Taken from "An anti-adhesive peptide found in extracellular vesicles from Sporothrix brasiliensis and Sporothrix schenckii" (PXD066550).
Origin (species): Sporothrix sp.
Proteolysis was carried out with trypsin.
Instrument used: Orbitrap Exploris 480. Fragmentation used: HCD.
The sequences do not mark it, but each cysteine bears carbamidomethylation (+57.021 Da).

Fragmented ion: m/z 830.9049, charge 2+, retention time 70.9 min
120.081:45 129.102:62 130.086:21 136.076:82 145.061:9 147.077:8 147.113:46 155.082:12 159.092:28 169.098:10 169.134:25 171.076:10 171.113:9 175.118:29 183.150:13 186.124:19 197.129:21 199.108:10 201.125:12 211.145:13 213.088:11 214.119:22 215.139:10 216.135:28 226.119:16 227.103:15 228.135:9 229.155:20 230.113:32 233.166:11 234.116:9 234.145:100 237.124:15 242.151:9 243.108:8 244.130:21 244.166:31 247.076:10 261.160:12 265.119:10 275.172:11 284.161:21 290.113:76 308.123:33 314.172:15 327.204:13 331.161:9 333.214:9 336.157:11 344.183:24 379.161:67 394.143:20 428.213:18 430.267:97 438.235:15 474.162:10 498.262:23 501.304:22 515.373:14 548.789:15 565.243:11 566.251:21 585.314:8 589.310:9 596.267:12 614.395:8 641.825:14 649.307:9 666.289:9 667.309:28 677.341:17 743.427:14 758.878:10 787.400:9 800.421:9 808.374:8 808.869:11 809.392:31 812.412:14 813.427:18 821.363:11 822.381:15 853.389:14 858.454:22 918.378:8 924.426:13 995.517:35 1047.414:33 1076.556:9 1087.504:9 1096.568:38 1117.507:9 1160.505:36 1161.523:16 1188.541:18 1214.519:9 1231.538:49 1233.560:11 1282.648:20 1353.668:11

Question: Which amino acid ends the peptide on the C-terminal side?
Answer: K, that is, lysine.

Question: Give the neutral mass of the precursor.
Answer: 1659.795 Da, obtained as 2 × (m/z − 1.00728).

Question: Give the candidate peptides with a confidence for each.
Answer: (carb)-TYAWTHDELAPVSK
Probability correct: 0.90

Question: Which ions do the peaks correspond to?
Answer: 129.102 -> y1-H2O, 130.086 -> y1-NH3, 136.076 -> imm Y, 145.061 -> b1, 147.113 -> y1, 159.092 -> imm W, 169.098 -> internal AP, 169.134 -> internal PV-CO, 197.129 -> internal PV, 216.135 -> y2-H2O, 234.145 -> y2, 284.161 -> internal PVS, 290.113 -> b2-H2O, 308.123 -> b2, 314.172 -> internal ELA, 333.214 -> y3, 379.161 -> b3, 430.267 -> y4, 498.262 -> y9(2+), 501.304 -> y5, 548.789 -> y10(2+), 565.243 -> b4, 614.395 -> y6, 641.825 -> y11(2+), 666.289 -> b5, 677.341 -> y12(2+), 743.427 -> y7, 758.878 -> y13(2+), 822.381 -> prec-NH3(2+), 858.454 -> y8, 918.378 -> b7, 995.517 -> y9, 1047.414 -> b8, 1096.568 -> y10, 1160.505 -> b9, 1231.538 -> b10, 1282.648 -> y11, 1353.668 -> y12